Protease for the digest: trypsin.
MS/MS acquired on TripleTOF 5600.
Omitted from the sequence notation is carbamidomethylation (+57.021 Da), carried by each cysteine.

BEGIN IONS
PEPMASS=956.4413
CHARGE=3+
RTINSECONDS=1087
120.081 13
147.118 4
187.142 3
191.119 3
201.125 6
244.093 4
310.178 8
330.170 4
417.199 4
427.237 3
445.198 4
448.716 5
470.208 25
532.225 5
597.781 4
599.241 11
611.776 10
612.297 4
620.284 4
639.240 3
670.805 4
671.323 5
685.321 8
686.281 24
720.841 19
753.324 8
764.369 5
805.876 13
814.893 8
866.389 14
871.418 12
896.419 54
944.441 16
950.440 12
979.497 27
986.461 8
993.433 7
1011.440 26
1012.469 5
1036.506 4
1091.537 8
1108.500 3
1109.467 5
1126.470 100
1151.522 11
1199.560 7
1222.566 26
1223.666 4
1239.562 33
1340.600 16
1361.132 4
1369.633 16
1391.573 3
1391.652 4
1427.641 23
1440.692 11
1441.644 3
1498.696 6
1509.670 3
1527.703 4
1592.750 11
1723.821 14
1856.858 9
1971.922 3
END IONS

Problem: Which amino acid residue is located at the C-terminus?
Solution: That is lysine (K).

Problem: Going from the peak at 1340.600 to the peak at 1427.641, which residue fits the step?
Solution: The gap amounts to 87.041; the matching residue is serine (S) at residue mass 87.032.

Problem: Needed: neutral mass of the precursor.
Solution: The neutral mass is 2866.302 Da, from (m/z − 1.00728) × 3.

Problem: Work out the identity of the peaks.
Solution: 310.178 = y2+ +YK; 470.208 = y3+ +C; 599.241 = y4+ +E; 686.281 = y5+ +S; 896.419 = y7+ +PL; 448.716 = y7++; 1011.440 = y8+ +D; 1126.470 = y9+ +D; 1239.562 = y10+ +L; 620.284 = y10++; 1340.600 = y11+ +T; 670.805 = y11++; 1427.641 = y12+ +S; 1498.696 = y13+ +A; 753.324 = b7+; 866.389 = b8+ +L; 979.497 = b9+ +I; 1036.506 = b10+ +G; 1151.522 = b11+ +D; 1222.566 = b12+ +A; 1369.633 = b13+ +F; 685.321 = b13++; 1440.692 = b14+ +A; 720.841 = b14++; 1527.703 = b15+ +S; 764.369 = b15++; 814.893 = b16++ +T; 871.418 = b17++ +L; 1856.858 = b18+ +D; 1971.922 = b19+ +D; 986.461 = b19++; 1091.537 = b21++ +PL; 1199.560 = b23++ +SE; 993.433 = y8-H2O+; 1109.467 = y9-NH3+; 611.776 = y10-NH3++; 1509.670 = b15-H2O+; 805.876 = b16-H2O++; 1723.821 = b17-H2O+; 201.125 = a2+; 950.440 = precursor-H2O+++; 244.093 = int GDA; 417.199 = int STLD; 120.081 = immonium F

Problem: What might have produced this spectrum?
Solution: DINDASHLIGDAFASTLDDPLSECYK, probability 99%

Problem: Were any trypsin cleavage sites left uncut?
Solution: The peptide contains none.

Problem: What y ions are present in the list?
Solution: y2, y3, y4, y5, y7, y8, y9, y10, y11, y12 and y13.